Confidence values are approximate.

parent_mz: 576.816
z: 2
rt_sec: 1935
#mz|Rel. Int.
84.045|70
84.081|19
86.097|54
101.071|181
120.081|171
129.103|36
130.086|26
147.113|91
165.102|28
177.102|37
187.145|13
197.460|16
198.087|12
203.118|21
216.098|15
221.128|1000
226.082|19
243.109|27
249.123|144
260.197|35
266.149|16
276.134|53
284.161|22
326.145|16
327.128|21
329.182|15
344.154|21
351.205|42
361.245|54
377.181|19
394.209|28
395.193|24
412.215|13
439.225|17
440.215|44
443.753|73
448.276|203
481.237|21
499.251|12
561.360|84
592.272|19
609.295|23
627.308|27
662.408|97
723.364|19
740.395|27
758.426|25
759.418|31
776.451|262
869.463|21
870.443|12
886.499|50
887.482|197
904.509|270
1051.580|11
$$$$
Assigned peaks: 84.045 = imm. Q-NH3, 84.081 = imm. K-NH3, 86.097 = imm. L/I, 101.071 = imm. Q, 120.081 = imm. F, 129.103 = y1-H2O, 130.086 = y1-NH3, 147.113 = y1, 198.087 = int(NT-H2O), 216.098 = int(NT), 221.128 = a2, 243.109 = int(QN), 249.123 = b2, 260.197 = y2, 276.134 = int(FQ), 326.145 = int(QNT-H2O), 329.182 = int(NTI), 344.154 = int(QNT), 361.245 = y3, 377.181 = b3, 443.753 = y8-H2O++, 448.276 = y4, 561.360 = y5, 592.272 = b5, 662.408 = y6, 759.418 = y7-NH3, 776.451 = y7, 886.499 = y8-H2O, 887.482 = y8-NH3, 904.509 = y8, 1051.580 = y9
Peptide: TFQNTISTIK
Assignment confidence: confident
Could also be: none
Calculated monoisotopic mass: 1151.6186 Da | Share of listed intensity explained: 86% | Bond coverage: 9 of 9 | From protein: HECT-type E3 ubiquitin transferase (SMACR_06263, A0A8S8ZDN5) | Residues: 3384-3393 | Species: Sordaria macrospora | Stretches of unproven order: none

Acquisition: The analysed material came from Sordaria macrospora. Sample details: strain: R19027 (wild type); genotype: wild type; genome: PRJNA391581; material: mycelium; time: 7 days; medium: BMM liquid medium; method: trypsin digestion, pH 8. Peptides were produced with trypsin as the protease.